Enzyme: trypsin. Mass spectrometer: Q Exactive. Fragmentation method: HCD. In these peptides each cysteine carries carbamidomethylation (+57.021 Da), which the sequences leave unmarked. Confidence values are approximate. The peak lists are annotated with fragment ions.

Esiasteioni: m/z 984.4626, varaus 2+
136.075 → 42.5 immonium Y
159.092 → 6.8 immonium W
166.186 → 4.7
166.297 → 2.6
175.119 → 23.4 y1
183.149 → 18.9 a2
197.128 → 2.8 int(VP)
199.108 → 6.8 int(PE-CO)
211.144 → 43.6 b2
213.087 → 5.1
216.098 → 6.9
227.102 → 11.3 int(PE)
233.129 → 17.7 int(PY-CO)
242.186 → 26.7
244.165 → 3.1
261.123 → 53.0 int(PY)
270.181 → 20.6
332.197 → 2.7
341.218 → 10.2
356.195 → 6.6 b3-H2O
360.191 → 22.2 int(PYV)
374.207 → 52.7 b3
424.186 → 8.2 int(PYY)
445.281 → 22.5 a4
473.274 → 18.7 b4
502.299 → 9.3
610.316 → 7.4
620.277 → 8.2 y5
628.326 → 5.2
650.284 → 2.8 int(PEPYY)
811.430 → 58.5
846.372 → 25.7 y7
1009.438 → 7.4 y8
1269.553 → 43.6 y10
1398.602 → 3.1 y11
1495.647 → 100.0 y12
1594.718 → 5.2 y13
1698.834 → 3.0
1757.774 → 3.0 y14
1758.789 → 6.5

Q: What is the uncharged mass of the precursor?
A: The expression (m/z − 1.00728) × 2 evaluates to 1966.911 Da.

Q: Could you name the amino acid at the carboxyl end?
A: Arginine (R)

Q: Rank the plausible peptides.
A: {"LPYVPEPYYPESGWDR": "confident"}

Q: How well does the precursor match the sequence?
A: The calculated value is m/z 984.4623, and the resulting error is +0.3 ppm.